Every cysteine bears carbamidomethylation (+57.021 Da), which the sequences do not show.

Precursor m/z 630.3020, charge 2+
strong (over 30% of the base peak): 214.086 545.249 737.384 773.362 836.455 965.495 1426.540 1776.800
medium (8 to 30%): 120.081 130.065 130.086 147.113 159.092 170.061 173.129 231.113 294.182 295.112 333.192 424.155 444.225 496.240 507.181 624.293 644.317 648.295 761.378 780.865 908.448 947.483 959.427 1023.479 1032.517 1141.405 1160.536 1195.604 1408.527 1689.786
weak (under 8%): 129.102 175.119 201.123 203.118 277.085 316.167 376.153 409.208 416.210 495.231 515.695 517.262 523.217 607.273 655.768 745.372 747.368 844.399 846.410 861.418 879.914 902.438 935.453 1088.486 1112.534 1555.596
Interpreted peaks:
147.113: y1 +K
294.182: y2 +F
409.208: y3 +D
496.240: y4 +S
624.293: y5 +Q
737.384: y6 +L
836.455: y7 +V
965.495: y8 +E
1112.534: y9 +M[+15.9949]
295.112: b2 +FM[+15.9949]
424.155: b3 +E
523.217: b4 +V
129.102: y1-H2O
130.086: y1-NH3
607.273: y5-NH3
947.483: y8-H2O
231.113: b2-CH4SO
495.231: a4
376.153: int. M[+15.9949]EV
120.081: Imm-F
Candidate: FM[+15.9949]EVLQSDFK
Assignment confidence: confident, 99%
Modified residues: oxidation on M2 | Chemical formula: C57H86N12O18S | Theoretical neutral mass: 1258.5904 Da | Backbone bonds with an ion: 9 of 9 | Taxon: Trichoplusia ni | Precursor neutral mass: 1258.589 Da

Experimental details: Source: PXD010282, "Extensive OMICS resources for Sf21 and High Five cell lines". Species in the dataset: Spodoptera frugiperda and Trichoplusia ni. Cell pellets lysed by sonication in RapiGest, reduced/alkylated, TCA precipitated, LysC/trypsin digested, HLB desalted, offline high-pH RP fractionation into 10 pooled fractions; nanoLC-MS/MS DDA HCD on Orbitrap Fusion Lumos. Proteolysis: trypsin. The software merged each recognised isotope cluster into one peak at charge 1.